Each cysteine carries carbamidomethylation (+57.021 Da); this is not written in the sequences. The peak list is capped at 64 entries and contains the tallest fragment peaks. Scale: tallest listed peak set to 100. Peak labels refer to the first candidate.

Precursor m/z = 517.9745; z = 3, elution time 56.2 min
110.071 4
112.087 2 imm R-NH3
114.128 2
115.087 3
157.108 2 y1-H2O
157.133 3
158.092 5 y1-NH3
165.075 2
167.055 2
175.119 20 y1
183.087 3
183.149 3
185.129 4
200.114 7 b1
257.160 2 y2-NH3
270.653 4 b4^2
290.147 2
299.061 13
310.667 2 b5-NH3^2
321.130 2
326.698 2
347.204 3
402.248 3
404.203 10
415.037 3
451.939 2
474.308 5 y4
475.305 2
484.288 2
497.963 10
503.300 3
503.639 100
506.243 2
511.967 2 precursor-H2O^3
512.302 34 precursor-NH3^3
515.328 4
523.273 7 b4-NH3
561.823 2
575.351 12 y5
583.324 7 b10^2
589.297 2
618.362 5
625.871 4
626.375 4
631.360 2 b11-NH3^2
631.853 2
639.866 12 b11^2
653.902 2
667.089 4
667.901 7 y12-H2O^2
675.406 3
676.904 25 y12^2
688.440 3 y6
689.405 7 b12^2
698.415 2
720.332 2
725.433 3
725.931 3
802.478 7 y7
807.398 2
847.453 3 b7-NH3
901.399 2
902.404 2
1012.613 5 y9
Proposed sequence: [Carbamyl]-RPSRPINITSLVR (99%)
Modifications: carbamylation on the N-terminus | Formula: C66H118N24O19 | Monoisotopic mass: 1550.9005 Da | Error: +0.7 ppm | Neutral mass: 1550.902 Da | Order not shown by the fragments: P2-R4, P5-I6

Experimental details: The sample is from Homo sapiens. The peptides result from digestion with trypsin. Ions fragmented via HCD.